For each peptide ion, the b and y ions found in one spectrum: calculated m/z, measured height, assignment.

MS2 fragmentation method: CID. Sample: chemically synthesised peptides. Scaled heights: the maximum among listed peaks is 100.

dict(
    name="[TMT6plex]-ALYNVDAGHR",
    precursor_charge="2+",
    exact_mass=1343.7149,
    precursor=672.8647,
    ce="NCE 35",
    msms=[(301.207, 7, "b1"), (369.199, 1, "y3"), (414.291, 8, "b2"), (440.236, 89, "y4"), (555.263, 4, "y5"), (577.355, 8, "b3"), (585.809, 5, "b9²⁺"), (654.332, 10, "y6"), (691.398, 5, "b4"), (768.375, 5, "y7"), (790.466, 5, "b5"), (905.493, 100, "b6"), (931.438, 9, "y8"), (976.530, 3, "b7"), (1033.552, 6, "b8"), (1044.522, 8, "y9"), (1170.610, 8, "b9")]
)

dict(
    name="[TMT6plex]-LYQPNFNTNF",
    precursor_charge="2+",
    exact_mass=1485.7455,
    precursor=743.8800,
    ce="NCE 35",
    msms=[(280.129, 8, "y2"), (343.254, 6, "b1"), (381.177, 6, "y3"), (495.220, 11, "y4"), (506.318, 21, "b2"), (634.376, 100, "b3"), (642.288, 6, "y5"), (731.429, 2, "b4"), (845.472, 14, "b5"), (853.384, 63, "y7"), (981.442, 15, "y8"), (992.540, 42, "b6"), (1106.583, 19, "b7"), (1144.506, 3, "y9"), (1207.631, 19, "b8")]
)

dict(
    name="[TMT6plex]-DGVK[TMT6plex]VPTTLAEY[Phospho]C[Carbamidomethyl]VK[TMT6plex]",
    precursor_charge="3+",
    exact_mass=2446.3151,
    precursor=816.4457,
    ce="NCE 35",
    msms=[(318.191, 1, "y3²⁺"), (345.197, 21, "b1"), (376.276, 57, "y1"), (402.219, 3, "b2"), (429.776, 28, "b4²⁺"), (475.344, 14, "y2"), (479.310, 43, "b5²⁺"), (501.287, 12, "b3"), (504.227, 2, "y5²⁺"), (527.837, 4, "b6²⁺"), (539.746, 3, "y6²⁺"), (578.361, 12, "b7²⁺"), (596.288, 3, "y7²⁺"), (628.884, 33, "b8²⁺"), (635.375, 18, "y3"), (646.812, 7, "y8²⁺"), (685.426, 52, "b9²⁺"), (697.335, 5, "y9²⁺"), (720.945, 33, "b10²⁺"), (745.862, 16, "y10²⁺"), (785.466, 100, "b11²⁺"), (795.396, 77, "y11²⁺"), (858.545, 13, "b4"), (878.404, 13, "y4"), (906.981, 12, "b12²⁺"), (957.613, 20, "b5"), (986.996, 11, "b13²⁺"), (1007.447, 10, "y5"), (1023.559, 7, "y13²⁺"), (1036.531, 15, "b14²⁺"), (1052.070, 27, "y14²⁺"), (1078.484, 43, "y6"), (1155.714, 5, "b7"), (1191.568, 7, "y7"), (1256.761, 6, "b8"), (1292.616, 3, "y8"), (1369.846, 2, "b9"), (1440.883, 1, "b10"), (1490.716, 13, "y10"), (1589.785, 2, "y11")]
)

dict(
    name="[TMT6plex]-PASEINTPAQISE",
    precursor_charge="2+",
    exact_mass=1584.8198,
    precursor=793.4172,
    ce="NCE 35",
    msms=[(348.177, 6, "y3"), (398.260, 4, "b2"), (476.235, 4, "y4"), (485.292, 2, "b3"), (547.272, 4, "y5"), (614.335, 9, "b4"), (644.325, 64, "y6"), (727.419, 19, "b5"), (745.373, 19, "y7"), (841.462, 17, "b6"), (859.416, 11, "y8"), (942.509, 100, "b7"), (972.500, 4, "y9"), (1110.599, 9, "b9"), (1238.658, 13, "b10")]
)

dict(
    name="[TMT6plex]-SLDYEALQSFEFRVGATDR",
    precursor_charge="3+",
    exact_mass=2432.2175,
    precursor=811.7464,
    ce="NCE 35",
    msms=[(317.202, 3, "b1"), (430.286, 3, "b2"), (461.249, 19, "y8²⁺"), (462.231, 2, "y4"), (519.252, 6, "y5"), (545.313, 32, "b3"), (599.304, 1, "y10²⁺"), (618.321, 8, "y6"), (642.820, 3, "y11²⁺"), (708.377, 5, "b4"), (763.392, 3, "y13²⁺"), (774.422, 2, "y7"), (798.910, 19, "y14²⁺"), (837.419, 15, "b5"), (863.431, 5, "y15²⁺"), (908.456, 23, "b6"), (944.963, 57, "y16²⁺"), (957.994, 4, "b14²⁺"), (986.504, 2, "b15²⁺"), (1002.477, 8, "y17²⁺"), (1021.540, 10, "b7"), (1050.533, 1, "y9"), (1059.019, 7, "y18²⁺"), (1072.547, 2, "b17²⁺"), (1130.060, 100, "b18²⁺"), (1149.599, 5, "b8"), (1512.742, 4, "b11")]
)

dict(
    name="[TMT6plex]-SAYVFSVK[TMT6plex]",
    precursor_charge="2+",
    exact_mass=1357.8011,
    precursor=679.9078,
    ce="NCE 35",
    msms=[(317.202, 21, "b1"), (376.276, 79, "y1"), (388.239, 33, "b2"), (475.344, 43, "y2"), (486.292, 5, "y6²⁺"), (521.810, 2, "y7²⁺"), (551.303, 78, "b3"), (562.376, 50, "y3"), (650.371, 80, "b4"), (709.445, 100, "y4"), (797.440, 40, "b5"), (808.513, 60, "y5"), (884.472, 59, "b6"), (971.576, 40, "y6"), (983.540, 22, "b7"), (1042.613, 22, "y7")]
)

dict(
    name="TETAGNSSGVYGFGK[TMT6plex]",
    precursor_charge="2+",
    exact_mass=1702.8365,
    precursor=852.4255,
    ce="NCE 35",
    msms=[(376.276, 20, "y1"), (403.182, 2, "b4"), (433.297, 27, "y2"), (460.204, 3, "b5"), (478.774, 1, "y7²⁺"), (522.290, 2, "y8²⁺"), (565.806, 2, "y9²⁺"), (574.247, 6, "b6"), (580.366, 15, "y3"), (622.827, 4, "y10²⁺"), (637.387, 62, "y4"), (651.338, 11, "y11²⁺"), (661.279, 6, "b7"), (686.857, 15, "y12²⁺"), (737.380, 33, "y13²⁺"), (748.311, 6, "b8"), (800.450, 100, "y5"), (801.902, 35, "y14²⁺"), (805.332, 4, "b9"), (899.519, 13, "y6"), (904.401, 13, "b10"), (956.540, 41, "y7"), (1043.572, 32, "y8"), (1067.464, 12, "b11"), (1124.485, 10, "b12"), (1130.604, 24, "y9"), (1244.647, 5, "y10"), (1271.554, 7, "b13"), (1301.669, 14, "y11"), (1328.575, 7, "b14"), (1372.706, 3, "y12"), (1473.754, 4, "y13")]
)

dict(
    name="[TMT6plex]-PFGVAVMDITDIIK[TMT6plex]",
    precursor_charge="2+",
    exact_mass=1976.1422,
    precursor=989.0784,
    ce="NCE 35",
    msms=[(327.223, 4, "b1"), (376.276, 57, "y1"), (474.291, 15, "b2"), (489.360, 15, "y2"), (531.313, 28, "b3"), (589.339, 2, "y8²⁺"), (602.444, 79, "y3"), (630.381, 45, "b4"), (674.391, 8, "y10²⁺"), (701.418, 43, "b5"), (717.471, 11, "y4"), (723.926, 2, "y11²⁺"), (800.487, 55, "b6"), (818.518, 9, "y5"), (825.971, 6, "y13²⁺"), (931.603, 92, "y6"), (1046.630, 100, "y7"), (1159.638, 21, "b9"), (1177.670, 30, "y8"), (1260.686, 13, "b10"), (1276.738, 32, "y9"), (1347.776, 28, "y10"), (1375.713, 49, "b11"), (1488.797, 19, "b12"), (1503.865, 15, "y12"), (1601.881, 28, "b13"), (1650.934, 6, "y13")]
)

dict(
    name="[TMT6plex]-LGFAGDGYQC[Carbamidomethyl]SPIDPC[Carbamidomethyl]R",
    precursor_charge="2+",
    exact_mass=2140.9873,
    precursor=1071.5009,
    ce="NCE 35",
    msms=[(343.254, 3, "b1"), (400.276, 4, "b2"), (432.202, 85, "y3"), (547.229, 9, "y4"), (618.381, 6, "b4"), (675.403, 3, "b5"), (757.366, 6, "y6"), (790.430, 77, "b6"), (844.398, 4, "y7"), (847.451, 3, "b7"), (1004.429, 4, "y8"), (1010.514, 6, "b8"), (1132.487, 2, "y9"), (1138.573, 6, "b9"), (1295.551, 2, "y10"), (1298.604, 6, "b10"), (1352.572, 55, "y11"), (1385.636, 9, "b11"), (1467.599, 2, "y12"), (1524.621, 6, "y13"), (1595.658, 8, "y14"), (1710.799, 100, "b14"), (1742.726, 1, "y15"), (1799.748, 5, "y16")]
)

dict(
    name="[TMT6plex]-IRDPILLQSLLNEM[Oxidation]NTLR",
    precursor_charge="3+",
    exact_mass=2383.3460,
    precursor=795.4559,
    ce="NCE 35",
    msms=[(307.695, 22, "b3²⁺"), (343.254, 6, "b1"), (469.305, 22, "b6²⁺"), (503.294, 17, "y4"), (525.847, 33, "b7²⁺"), (589.877, 83, "b8²⁺"), (614.382, 17, "b3"), (633.393, 89, "b9²⁺"), (650.329, 17, "y5"), (689.935, 100, "b10²⁺"), (724.382, 6, "y12²⁺"), (746.477, 50, "b11²⁺"), (779.372, 22, "y6"), (780.924, 22, "y13²⁺"), (803.498, 17, "b12²⁺"), (824.519, 6, "b5"), (868.019, 33, "b13²⁺"), (893.415, 61, "y7"), (937.603, 17, "b6"), (943.506, 6, "y16²⁺"), (998.559, 11, "b15²⁺"), (1006.499, 50, "y8"), (1049.082, 11, "b16²⁺"), (1050.687, 17, "b7"), (1105.624, 11, "b17²⁺"), (1119.583, 17, "y9"), (1178.746, 6, "b8"), (1206.615, 17, "y10"), (1334.673, 6, "y11")]
)

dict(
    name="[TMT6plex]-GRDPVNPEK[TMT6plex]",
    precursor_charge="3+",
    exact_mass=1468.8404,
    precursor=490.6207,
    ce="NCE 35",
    msms=[(188.642, 2, "y1²⁺"), (222.150, 15, "b2²⁺"), (279.664, 92, "b3²⁺"), (287.192, 3, "b1"), (301.689, 29, "y3²⁺"), (328.190, 3, "b4²⁺"), (358.711, 30, "y4²⁺"), (376.276, 56, "y1"), (377.724, 33, "b5²⁺"), (408.245, 4, "y5²⁺"), (434.746, 93, "b6²⁺"), (443.293, 3, "b2"), (456.771, 8, "y6²⁺"), (483.272, 2, "b7²⁺"), (505.318, 20, "y2"), (514.285, 3, "y7²⁺"), (547.793, 22, "b8²⁺"), (558.320, 24, "b3"), (592.335, 8, "y8²⁺"), (602.371, 100, "y3"), (655.372, 1, "b4"), (716.414, 28, "y4"), (754.441, 7, "b5"), (815.482, 2, "y5"), (868.484, 10, "b6"), (912.535, 37, "y6")]
)

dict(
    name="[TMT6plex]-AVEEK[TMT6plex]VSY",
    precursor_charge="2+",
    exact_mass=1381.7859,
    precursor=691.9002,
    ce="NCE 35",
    msms=[(301.207, 27, "b1"), (400.276, 18, "b2"), (508.313, 89, "b5²⁺"), (529.318, 34, "b3"), (557.847, 100, "b6²⁺"), (601.363, 64, "b7²⁺"), (658.361, 30, "b4"), (725.440, 29, "y4"), (854.482, 31, "y5"), (983.525, 32, "y6"), (1015.619, 2, "b5"), (1082.593, 33, "y7")]
)

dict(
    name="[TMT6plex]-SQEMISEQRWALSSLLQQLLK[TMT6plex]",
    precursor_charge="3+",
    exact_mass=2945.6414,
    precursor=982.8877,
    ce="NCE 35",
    msms=[(317.202, 3, "b1"), (376.276, 33, "y1"), (429.784, 2, "y5²⁺"), (445.261, 5, "b2"), (489.360, 34, "y2"), (574.303, 19, "b3"), (602.444, 28, "y3"), (629.900, 2, "y9²⁺"), (659.835, 19, "b9²⁺"), (686.442, 5, "y10²⁺"), (705.344, 20, "b4"), (721.961, 2, "y11²⁺"), (730.502, 26, "y4"), (752.874, 9, "b10²⁺"), (788.393, 21, "b11²⁺"), (815.000, 4, "y12²⁺"), (818.428, 24, "b5"), (844.935, 29, "b12²⁺"), (858.561, 28, "y5"), (888.451, 13, "b13²⁺"), (893.051, 13, "y13²⁺"), (905.460, 12, "b6"), (931.967, 32, "b14²⁺"), (957.080, 100, "y14²⁺"), (971.645, 23, "y6"), (988.509, 16, "b15²⁺"), (1021.602, 6, "y15²⁺"), (1034.503, 41, "b7"), (1045.051, 44, "b16²⁺"), (1065.118, 27, "y16²⁺"), (1084.729, 8, "y7"), (1109.080, 59, "b17²⁺"), (1121.660, 18, "y17²⁺"), (1162.561, 5, "b8"), (1171.761, 9, "y8"), (1173.110, 46, "b18²⁺"), (1187.180, 35, "y18²⁺"), (1229.652, 65, "b19²⁺"), (1251.701, 11, "y19²⁺"), (1258.793, 21, "y9"), (1286.194, 29, "b20²⁺"), (1315.730, 25, "y20²⁺"), (1318.662, 3, "b9"), (1371.877, 10, "y10"), (1442.914, 4, "y11"), (1504.742, 1, "b10"), (1575.779, 6, "b11"), (1628.994, 4, "y12"), (1688.863, 3, "b12"), (1976.011, 2, "b15")]
)